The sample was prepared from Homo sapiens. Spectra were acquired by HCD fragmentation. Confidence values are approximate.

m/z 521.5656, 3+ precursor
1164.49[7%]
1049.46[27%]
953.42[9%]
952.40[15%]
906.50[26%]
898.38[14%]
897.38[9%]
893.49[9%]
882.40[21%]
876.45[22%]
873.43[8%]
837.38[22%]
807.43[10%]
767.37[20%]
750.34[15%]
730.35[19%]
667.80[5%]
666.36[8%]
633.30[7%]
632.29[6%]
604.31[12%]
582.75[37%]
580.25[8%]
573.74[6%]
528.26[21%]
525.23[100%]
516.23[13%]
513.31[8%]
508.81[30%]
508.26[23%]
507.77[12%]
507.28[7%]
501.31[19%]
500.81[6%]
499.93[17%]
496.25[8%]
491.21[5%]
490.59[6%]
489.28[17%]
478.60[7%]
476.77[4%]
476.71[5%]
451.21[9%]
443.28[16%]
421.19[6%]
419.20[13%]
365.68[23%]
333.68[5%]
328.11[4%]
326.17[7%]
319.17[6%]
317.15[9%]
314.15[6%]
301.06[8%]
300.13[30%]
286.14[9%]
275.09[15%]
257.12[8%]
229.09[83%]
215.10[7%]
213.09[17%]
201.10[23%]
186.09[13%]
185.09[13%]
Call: (+43.01)-GGAAVDPDSGLEHSAH (99%)
Protein: Poly [ADP-ribose] polymerase 1 (PARP1, P09874) | Taxon: Homo sapiens | Precursor neutral mass: 1561.675 Da
Labelled peaks:
1164.49[7%] <y11+>
1049.46[27%] <y10+>
953.42[9%] <?>
952.40[15%] <y9+>
906.50[26%] <?>
898.38[14%] <?>
897.38[9%] <?>
893.49[9%] <?>
882.40[21%] <?>
876.45[22%] <?>
873.43[8%] <?>
837.38[22%] <y8+>
807.43[10%] <?>
767.37[20%] <?>
750.34[15%] <y7+>
730.35[19%] <?>
667.80[5%] <y13++>
666.36[8%] <?>
633.30[7%] <?>
632.29[6%] <y12++>
604.31[12%] <?>
582.75[37%] <y11++>
580.25[8%] <y5+>
573.74[6%] <y11-H2O++>
528.26[21%] <?>
525.23[100%] <y10++>
516.23[13%] <y10-H2O++>
513.31[8%] <?>
508.81[30%] <?>
508.26[23%] <?>
507.77[12%] <?>
507.28[7%] <?>
501.31[19%] <?>
500.81[6%] <?>
499.93[17%] <?>
496.25[8%] <?>
491.21[5%] <?>
490.59[6%] <?>
489.28[17%] <?>
478.60[7%] <?>
476.77[4%] <?>
476.71[5%] <y9++>
451.21[9%] <y4+>
443.28[16%] <?>
421.19[6%] <?>
419.20[13%] <y8++>
365.68[23%] <?>
333.68[5%] <?>
328.11[4%] <int DPD>
326.17[7%] <?>
319.17[6%] <?>
317.15[9%] <?>
314.15[6%] <y3+>
301.06[8%] <?>
300.13[30%] <b4+>
286.14[9%] <int AVD>
275.09[15%] <?>
257.12[8%] <?>
229.09[83%] <b3+>
215.10[7%] <int VD>
213.09[17%] <int DP>
201.10[23%] <a3+>
186.09[13%] <?>
185.09[13%] <int DP-CO>